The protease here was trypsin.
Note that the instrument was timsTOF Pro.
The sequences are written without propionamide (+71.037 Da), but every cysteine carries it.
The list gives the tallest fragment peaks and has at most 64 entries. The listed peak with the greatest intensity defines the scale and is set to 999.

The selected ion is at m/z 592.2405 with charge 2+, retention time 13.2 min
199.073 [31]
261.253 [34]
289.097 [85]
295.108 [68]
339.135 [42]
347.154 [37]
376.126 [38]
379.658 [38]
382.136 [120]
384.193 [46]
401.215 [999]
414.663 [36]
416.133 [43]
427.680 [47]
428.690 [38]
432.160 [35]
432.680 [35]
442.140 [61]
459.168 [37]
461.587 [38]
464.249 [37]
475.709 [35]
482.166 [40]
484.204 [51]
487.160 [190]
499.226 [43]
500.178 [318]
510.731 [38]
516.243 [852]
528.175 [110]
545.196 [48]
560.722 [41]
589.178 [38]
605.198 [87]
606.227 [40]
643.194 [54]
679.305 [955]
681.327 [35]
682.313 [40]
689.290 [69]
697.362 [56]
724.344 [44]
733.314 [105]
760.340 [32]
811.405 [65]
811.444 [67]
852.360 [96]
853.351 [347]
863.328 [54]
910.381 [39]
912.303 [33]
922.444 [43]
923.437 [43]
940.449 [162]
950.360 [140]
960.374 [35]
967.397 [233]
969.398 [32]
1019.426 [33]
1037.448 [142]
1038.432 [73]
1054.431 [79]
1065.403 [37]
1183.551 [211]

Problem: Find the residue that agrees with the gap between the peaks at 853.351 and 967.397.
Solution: A difference of 114.046 is observed; it matches asparagine (N), residue mass 114.043.

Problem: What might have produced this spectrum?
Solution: ESNCYDPER
Confidence: almost certain

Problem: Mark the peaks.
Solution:
* 401.215 = y3+
* 679.305 = y5+
* 516.243 = y4+
* 853.351 = y6+
* 967.397 = y7+
* 487.160 = b4-H2O+
* 950.360 = y7-NH3+
* 289.097 = internal NC
* 1054.431 = y8+
* 484.204 = y7++
* 384.193 = y3-NH3+
* 199.073 = b2-H2O+

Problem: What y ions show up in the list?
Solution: y3, y4, y5, y6, y7 and y8.

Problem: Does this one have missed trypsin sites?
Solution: There are none.